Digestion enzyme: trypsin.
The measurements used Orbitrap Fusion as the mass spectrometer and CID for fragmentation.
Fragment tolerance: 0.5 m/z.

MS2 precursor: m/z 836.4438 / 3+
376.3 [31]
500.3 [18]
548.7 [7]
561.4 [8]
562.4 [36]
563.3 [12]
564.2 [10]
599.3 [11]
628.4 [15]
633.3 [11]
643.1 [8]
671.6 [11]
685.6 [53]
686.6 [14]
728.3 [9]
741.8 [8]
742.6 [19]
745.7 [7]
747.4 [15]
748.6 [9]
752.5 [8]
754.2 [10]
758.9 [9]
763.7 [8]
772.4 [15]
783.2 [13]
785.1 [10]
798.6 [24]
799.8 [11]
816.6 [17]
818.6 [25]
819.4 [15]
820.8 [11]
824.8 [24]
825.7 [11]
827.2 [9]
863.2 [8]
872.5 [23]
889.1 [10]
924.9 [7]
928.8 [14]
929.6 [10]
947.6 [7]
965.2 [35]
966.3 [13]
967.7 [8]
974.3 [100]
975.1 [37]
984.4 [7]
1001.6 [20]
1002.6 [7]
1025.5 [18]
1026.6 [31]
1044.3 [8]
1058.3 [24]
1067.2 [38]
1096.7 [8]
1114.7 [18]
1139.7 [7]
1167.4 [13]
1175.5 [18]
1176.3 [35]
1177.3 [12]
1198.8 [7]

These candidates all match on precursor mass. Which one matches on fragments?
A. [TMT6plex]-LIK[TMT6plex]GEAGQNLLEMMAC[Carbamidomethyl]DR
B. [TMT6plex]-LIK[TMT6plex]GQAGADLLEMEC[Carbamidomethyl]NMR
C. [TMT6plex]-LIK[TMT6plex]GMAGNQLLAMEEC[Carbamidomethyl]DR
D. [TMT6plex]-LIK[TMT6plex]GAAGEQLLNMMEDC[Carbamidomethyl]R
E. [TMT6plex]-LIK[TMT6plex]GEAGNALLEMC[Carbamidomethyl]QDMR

Candidate A: [TMT6plex]-LIK[TMT6plex]GEAGQNLLEMMAC[Carbamidomethyl]DR. Tally of matched b and y ions: 13 for A, 7 for B, 9 for C, 6 for D and 7 for E.

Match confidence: 99%
Peak labels:
m/z 500.3: b5^2+
m/z 628.4: b8^2+
m/z 685.6: b9^2+
m/z 741.8: b10^2+
m/z 745.7: y13-H2O^2+
m/z 783.2: y6
m/z 798.6: b11^2+
m/z 863.2: b12^2+
m/z 928.8: b13^2+
m/z 1025.5: y8
m/z 1026.6: y16^2+
m/z 1167.4: b17^2+